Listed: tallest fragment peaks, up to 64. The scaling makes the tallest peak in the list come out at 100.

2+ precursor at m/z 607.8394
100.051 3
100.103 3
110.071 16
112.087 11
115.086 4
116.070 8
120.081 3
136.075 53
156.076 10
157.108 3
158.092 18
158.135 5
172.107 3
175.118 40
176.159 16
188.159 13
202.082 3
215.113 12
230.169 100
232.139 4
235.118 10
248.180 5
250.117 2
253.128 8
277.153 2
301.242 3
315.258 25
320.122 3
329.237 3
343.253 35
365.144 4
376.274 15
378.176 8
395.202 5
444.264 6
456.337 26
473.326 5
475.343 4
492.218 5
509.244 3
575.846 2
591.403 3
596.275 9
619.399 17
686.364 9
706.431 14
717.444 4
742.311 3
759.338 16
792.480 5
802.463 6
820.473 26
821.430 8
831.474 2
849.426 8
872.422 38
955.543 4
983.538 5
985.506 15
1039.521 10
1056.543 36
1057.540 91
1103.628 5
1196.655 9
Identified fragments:
112.087: R-NH3 immonium
136.075: Y immonium
157.108: y1-H2O
158.092: y1-NH3
175.118: y1
202.082: int. SN
215.113: y2-NH3
230.169: intact tag
232.139: y2
277.153: int. LY
315.258: a1
343.253: b1
365.144: int. YSN
378.176: y3-NH3
395.202: y3
456.337: b2
492.218: y4-NH3
509.244: y4
591.403: a3
596.275: y5
619.399: b3
706.431: b4
742.311: y6-NH3
759.338: y6
792.480: a5
802.463: b5-H2O
820.473: b5
872.422: y7
955.543: a6
983.538: b6
Candidates, best first: {"[+229.1629]-ILYSNYGR": 0.99}
Molecular formula: C53[13C]4H88N13[15N]O15; Theoretical neutral mass: 1213.6658 Da; Explained intensity: 59%; Neutral mass: 1213.664 Da; Order not shown by the fragments: none

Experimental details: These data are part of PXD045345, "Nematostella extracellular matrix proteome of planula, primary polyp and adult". Organism: Nematostella vectensis. Recorded for this sample: material: decellularized mesoglea (extracellular matrix). Digested with trypsin. Acquisition instrument: Q Exactive.